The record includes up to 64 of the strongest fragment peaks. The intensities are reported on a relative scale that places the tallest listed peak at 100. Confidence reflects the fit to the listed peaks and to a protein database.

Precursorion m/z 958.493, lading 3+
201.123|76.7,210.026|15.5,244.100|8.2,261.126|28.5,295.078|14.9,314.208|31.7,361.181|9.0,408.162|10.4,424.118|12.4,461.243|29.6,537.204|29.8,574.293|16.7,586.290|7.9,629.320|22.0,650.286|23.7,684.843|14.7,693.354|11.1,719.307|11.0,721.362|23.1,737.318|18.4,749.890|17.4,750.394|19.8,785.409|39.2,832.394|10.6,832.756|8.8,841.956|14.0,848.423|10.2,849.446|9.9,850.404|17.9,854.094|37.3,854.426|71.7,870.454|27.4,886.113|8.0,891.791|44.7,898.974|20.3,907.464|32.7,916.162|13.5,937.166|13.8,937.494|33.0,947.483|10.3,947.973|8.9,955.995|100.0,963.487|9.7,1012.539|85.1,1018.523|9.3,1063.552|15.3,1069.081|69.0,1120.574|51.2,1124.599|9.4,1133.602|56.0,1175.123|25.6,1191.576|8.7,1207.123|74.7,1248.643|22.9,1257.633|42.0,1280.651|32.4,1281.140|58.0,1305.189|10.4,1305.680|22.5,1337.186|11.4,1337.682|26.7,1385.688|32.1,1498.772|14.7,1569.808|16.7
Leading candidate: TVIM[Oxidation]M[Oxidation]ELINNIAIQHGGVSVFGGVGER
Chance of being right: 99%
Molecular formula: C124H205N35O39S2 | Monoisotopic mass: 2872.4575 Da | Share of listed intensity explained: 84% | Bonds covered: 19 of 26 | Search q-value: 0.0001 | Neutral mass: 2872.457 Da | Residues whose order the peaks leave open: T1-V2, G17-V18, S19-V20, G22-V24, G25-R27
Identified fragments: 955.995 = y19 2+ | 1012.539 = y20 2+ | 201.123 = b2 | 1207.123 = y23 2+ | 854.426 = y24 3+ M+1 | 1069.081 = y21 2+ | 1133.602 = y22 2+ | 1120.574 = y12 | 891.791 = y25 3+ | 1257.633 = y13 | 785.409 = y16 2+ | 854.094 = y24 3+ | 937.494 = precursor-CH4SO 3+ M+1 | 907.464 = y9 | 1385.688 = y14 | 314.208 = b3 | 537.204 = IM[Oxidation]M[Oxidation]E internal | 461.243 = b4 | 261.126 = IM[Oxidation] internal | 1337.682 = y25 2+ M+1 | 1175.123 = y23-CH4SO 2+ | 721.362 = y7 | 1248.643 = b24-NH3 2+ | 629.320 = y13 2+ | 898.974 = y18 2+ | 750.394 = y15 2+ M+1 | 737.318 = b6 | 850.404 = b7 | 749.890 = y15 2+ | 574.293 = y6 | 1569.808 = y16 | 1063.552 = y11 | 295.078 = M[Oxidation]M[Oxidation] internal | 1498.772 = y15 | 684.843 = y14-NH3 2+ | 841.956 = y17 2+ | 937.166 = precursor-CH4SO 3+ | 424.118 = M[Oxidation]M[Oxidation]E internal | 1337.186 = y25 2+ | 693.354 = y14 2+ | 719.307 = b6-H2O | 832.394 = b7-H2O | 408.162 = IM[Oxidation]M[Oxidation] internal | 947.483 = y19-NH3 2+ | 963.487 = b8 | 1124.599 = y22-H2O 2+ | 1018.523 = b19-H2O 2+ | 361.181 = y3 | 1191.576 = b10

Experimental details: The specimen is from Synechocystis sp. PCC 6803 substr. GT-S. Sample details: treatment: BS3 chemical cross-linking. Digested with trypsin. Instrument for these spectra: Q Exactive HF.